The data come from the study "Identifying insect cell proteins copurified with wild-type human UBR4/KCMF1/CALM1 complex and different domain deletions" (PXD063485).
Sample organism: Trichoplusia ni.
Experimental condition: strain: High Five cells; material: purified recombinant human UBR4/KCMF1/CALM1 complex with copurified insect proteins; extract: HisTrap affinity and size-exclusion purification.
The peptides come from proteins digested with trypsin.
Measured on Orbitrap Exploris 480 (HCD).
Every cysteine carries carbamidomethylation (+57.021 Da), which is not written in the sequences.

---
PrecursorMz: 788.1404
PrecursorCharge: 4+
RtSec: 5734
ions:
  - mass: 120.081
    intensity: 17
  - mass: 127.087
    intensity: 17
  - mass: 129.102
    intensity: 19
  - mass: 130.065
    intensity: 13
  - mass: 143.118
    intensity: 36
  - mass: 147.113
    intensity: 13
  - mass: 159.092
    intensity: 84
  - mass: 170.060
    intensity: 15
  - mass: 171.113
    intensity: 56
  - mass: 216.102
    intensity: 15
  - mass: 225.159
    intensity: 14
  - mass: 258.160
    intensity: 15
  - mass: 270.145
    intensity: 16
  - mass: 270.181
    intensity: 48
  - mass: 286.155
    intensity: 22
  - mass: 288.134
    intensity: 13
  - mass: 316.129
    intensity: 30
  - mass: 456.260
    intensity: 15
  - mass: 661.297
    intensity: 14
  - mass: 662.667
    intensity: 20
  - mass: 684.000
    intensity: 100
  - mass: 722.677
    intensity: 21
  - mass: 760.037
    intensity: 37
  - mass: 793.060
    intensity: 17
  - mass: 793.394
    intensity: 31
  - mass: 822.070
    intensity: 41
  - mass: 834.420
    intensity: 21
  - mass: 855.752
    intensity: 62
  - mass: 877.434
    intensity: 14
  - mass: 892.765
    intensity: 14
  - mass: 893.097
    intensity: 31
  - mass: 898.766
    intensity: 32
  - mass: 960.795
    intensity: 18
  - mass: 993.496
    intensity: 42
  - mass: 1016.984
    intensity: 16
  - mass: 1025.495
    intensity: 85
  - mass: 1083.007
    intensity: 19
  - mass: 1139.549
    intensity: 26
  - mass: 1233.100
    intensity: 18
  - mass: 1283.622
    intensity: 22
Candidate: GLVWETSVLDPEEGIRFRGM[+15.9949]SIPECQK
Estimated confidence: probable, 90%
Could also be: -
Formula: C137H217N37O44S2; Calculated monoisotopic mass: 3148.5322 Da; Bonds covered: 11 of 26; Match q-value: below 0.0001
Labelled peaks: y1 (147.113) | y5 (661.297) | y17++ (1025.495) | y17+++ (684.000) | y18++ (1083.007) | y19++ (1139.549) | y19+++ (760.037) | y20+++ (793.060) | y21+++ (822.070) | y22+++ (855.752) | y23+++ (898.766) | y24+++ (960.795) | b2 (171.113) | b3 (270.181) | b4 (456.260) | y1-H2O (129.102) | y17-CH4SO++ (993.496) | y17-NH3++ (1016.984) | a2 (143.118) | VW-CO internal (258.160) | VW internal (286.155) | WE-CO internal (288.134) | WE internal (316.129) | imm(F) (120.081) | imm(W) (159.092) | y20+++ iso1 (793.394)